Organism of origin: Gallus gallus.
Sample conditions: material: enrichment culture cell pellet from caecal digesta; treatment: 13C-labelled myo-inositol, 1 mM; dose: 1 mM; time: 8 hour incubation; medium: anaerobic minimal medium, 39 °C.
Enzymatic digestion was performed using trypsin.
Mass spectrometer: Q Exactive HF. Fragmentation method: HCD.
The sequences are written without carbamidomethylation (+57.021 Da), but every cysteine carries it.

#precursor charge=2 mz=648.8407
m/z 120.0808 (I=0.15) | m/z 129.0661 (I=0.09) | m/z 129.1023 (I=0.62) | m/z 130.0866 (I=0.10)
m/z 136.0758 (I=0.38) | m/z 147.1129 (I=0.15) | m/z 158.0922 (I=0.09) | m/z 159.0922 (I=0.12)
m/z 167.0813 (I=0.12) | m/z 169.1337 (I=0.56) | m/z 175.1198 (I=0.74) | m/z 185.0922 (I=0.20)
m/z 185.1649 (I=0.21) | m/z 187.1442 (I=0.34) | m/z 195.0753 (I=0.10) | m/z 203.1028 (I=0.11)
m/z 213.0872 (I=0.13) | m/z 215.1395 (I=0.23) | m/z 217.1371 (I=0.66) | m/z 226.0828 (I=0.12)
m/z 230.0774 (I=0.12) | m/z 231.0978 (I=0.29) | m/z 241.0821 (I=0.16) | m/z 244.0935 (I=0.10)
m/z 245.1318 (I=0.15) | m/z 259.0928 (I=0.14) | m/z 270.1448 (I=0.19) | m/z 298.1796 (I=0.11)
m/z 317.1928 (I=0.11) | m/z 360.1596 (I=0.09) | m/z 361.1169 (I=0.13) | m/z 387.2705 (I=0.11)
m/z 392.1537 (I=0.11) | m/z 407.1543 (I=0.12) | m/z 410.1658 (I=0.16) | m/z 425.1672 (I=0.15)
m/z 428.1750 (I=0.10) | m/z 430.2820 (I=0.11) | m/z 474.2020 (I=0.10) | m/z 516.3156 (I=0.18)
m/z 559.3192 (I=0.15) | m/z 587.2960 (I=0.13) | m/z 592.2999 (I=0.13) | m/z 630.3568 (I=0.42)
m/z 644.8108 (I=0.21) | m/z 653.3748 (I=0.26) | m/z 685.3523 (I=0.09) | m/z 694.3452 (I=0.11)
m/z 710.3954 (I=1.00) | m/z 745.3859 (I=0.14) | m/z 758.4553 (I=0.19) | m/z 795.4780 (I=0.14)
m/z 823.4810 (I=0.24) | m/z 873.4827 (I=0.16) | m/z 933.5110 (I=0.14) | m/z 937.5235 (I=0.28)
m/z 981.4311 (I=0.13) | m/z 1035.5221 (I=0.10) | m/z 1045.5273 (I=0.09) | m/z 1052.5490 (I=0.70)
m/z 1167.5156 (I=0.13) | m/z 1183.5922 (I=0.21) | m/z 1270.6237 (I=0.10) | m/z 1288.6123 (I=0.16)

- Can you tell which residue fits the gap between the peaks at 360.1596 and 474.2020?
  That is a gap of 114.0424, so it matches asparagine (N) (residue mass 114.0429).

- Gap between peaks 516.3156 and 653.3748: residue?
  Between the peaks lies a gap of 137.0592, matching histidine (H), for which the residue mass is 137.0589.

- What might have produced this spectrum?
  1. IMDNLGHEVIR [secure]

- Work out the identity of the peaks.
  175.1198: y1; 387.2705: y3; 516.3156: y4; 653.3748: y5; 710.3954: y6; 823.4810: y7; 937.5235: y8; 1052.5490: y9; 1183.5922: y10; 592.2999: y10++; 245.1318: b2; 360.1596: b3; 474.2020: b4; 158.0922: y1-NH3; 1035.5221: y9-NH3; 217.1371: a2; 361.1169: int(MDN)

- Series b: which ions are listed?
  b2, b3 and b4.

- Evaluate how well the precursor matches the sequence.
  The computed m/z is 648.8401; the error is therefore +1.0 ppm.

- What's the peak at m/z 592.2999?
  It is y10++ at m/z 592.2999: the last 10 residues (MDNLGHEVIR), charge 2+.